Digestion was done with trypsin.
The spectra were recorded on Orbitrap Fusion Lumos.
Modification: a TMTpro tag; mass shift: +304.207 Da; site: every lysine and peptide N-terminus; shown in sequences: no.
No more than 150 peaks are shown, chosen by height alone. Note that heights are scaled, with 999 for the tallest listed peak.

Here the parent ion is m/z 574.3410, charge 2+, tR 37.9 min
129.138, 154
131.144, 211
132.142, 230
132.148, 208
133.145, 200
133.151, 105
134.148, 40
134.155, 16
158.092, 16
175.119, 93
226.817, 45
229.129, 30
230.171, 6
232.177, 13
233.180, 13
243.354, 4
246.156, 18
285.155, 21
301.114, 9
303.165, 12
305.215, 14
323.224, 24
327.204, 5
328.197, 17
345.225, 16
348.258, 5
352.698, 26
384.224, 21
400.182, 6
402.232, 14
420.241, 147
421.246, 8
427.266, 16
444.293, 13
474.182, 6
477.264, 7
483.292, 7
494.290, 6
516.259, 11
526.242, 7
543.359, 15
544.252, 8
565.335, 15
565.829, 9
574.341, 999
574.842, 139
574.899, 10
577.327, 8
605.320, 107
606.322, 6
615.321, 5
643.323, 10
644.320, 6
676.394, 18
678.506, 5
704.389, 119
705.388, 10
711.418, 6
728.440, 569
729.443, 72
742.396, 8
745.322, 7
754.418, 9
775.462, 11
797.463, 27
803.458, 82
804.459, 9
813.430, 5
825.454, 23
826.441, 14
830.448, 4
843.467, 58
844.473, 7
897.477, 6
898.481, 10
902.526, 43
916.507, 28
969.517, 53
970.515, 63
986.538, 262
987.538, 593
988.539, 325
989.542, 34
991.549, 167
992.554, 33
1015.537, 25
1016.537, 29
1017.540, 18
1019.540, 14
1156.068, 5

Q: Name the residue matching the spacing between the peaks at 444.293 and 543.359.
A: They sit 99.066 apart, and that matches valine (V) (residue mass 99.068).

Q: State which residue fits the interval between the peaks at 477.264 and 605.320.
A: It works out to 128.056, which fits glutamine (Q) (residue mass 128.059).

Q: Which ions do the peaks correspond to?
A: 175.119 = y1; 246.156 = y2; 345.225 = y3; 444.293 = y4; 543.359 = y5; 728.440 = y7; 420.241 = b1; 477.264 = b2; 605.320 = b3; 704.389 = b4; 803.458 = b5; 902.526 = b6; 158.092 = y1-17; 229.129 = y2-17; 328.197 = y3-17; 427.266 = y4-17; 711.418 = y7-17; 577.327 = a3; 676.394 = a4; 775.462 = a5; 565.335 = p-18^2; 565.829 = p-17^2; 574.341 = p^2; 285.155 = int GQV; 327.204 = int QVV; 384.224 = int GQVV; 305.215 = whole tag; 129.138 = reporter; 131.144 = reporter; 132.142 = reporter; 132.148 = reporter; 133.145 = reporter; 133.151 = reporter; 134.148 = reporter; 134.155 = reporter; 421.246 = b1 M+1; 574.842 = p^2 M+1; 606.322 = b3 M+1; 705.388 = b4 M+1; 729.443 = y7 M+1; 804.459 = b5 M+1

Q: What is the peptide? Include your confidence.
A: N[Deamidated]GQVVVAR
ID confidence: 0.99

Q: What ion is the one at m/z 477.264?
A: m/z 477.264 is due to b2, that is, the first 2 residues (NG), charge 1+.